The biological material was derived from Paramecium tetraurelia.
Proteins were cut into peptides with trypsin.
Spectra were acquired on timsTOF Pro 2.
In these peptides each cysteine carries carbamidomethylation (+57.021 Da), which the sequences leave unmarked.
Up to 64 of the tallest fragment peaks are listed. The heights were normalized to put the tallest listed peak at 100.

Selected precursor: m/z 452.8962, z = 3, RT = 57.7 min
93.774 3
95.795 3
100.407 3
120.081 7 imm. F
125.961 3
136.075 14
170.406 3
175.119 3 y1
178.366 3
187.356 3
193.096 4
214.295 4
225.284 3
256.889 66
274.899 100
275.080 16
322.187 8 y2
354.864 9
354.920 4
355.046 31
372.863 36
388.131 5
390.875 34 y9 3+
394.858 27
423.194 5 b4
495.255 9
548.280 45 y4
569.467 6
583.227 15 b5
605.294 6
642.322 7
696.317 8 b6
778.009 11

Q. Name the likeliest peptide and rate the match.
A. DAHVCLIPEFR (confident)